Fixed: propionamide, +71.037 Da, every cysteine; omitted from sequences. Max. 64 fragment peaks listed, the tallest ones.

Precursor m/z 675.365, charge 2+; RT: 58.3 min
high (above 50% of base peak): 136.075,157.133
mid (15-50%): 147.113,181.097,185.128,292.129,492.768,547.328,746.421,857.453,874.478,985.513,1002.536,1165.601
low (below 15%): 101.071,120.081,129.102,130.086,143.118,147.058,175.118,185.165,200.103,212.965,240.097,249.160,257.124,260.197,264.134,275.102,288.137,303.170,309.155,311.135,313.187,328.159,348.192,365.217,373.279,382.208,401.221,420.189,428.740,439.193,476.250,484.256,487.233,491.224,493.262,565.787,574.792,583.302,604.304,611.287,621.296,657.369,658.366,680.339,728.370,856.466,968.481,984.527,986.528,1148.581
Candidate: AIYQQAQCLLK, probability 99%
Calculated monoisotopic mass: 1348.7173 Da
Cleavages seen: 8 of 10
Precursor neutral mass: 1348.715 Da
Residues the ladder does not order: A1-I2, A6-Q7
Annotation: imm(Q) 101.071, y1-H2O 129.102, y1-NH3 130.086, imm(Y) 136.075, y1 147.113, a2 157.133, b2 185.128, internal QA 200.103, internal QQ 257.124, y2 260.197, internal YQ-CO 264.134, internal CL 288.137, internal YQ 292.129, internal QQA 328.159, b3 348.192, y3 373.279, internal CLL 401.221, internal YQQ 420.189, b4 476.250, internal AQCL 487.233, internal YQQA 491.224, y8-NH3²⁺ 493.262, y4 547.328, y9-NH3²⁺ 574.792, y9²⁺ 583.302, b5 604.304, y5-NH3 658.366, y6 746.421, y7-NH3 857.453, y7 874.478, y8-NH3 985.513, y8 1002.536, y9-NH3 1148.581, y9 1165.601

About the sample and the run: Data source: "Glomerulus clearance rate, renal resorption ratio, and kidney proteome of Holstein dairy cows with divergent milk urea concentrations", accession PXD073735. Sample organism: Bos taurus. The sample: strain: German Holstein; material: kidney cortex and medulla; medium: total mixed ration, 15% crude protein. The digesting enzyme was trypsin. Instrument used: Q Exactive HF.